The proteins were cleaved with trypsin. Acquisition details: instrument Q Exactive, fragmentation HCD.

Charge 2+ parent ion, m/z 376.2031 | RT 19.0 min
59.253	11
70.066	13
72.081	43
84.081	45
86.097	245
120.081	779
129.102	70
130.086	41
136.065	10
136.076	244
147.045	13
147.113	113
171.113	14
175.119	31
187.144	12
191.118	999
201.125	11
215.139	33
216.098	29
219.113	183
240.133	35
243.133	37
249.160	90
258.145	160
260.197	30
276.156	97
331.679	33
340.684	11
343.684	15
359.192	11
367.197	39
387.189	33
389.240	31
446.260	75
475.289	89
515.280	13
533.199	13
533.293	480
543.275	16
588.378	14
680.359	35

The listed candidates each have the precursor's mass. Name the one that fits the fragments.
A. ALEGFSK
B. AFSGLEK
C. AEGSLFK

B, sequence AFSGLEK.

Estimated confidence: near certain
Interpreted peaks: 84.081 [Imm-K-NH3], 86.097 [Imm-L/I], 120.081 [Imm-F], 129.102 [y1-H2O], 130.086 [y1-NH3], 147.113 [y1], 171.113 [int. GL], 191.118 [a2], 215.139 [int. LE-CO], 219.113 [b2], 243.133 [int. LE], 258.145 [y2-H2O], 276.156 [y2], 331.679 [y6-H2O++], 340.684 [y6++], 367.197 [precursor-H2O++], 387.189 [int. SGLE], 389.240 [y3], 446.260 [y4], 515.280 [y5-H2O], 533.293 [y5], 680.359 [y6]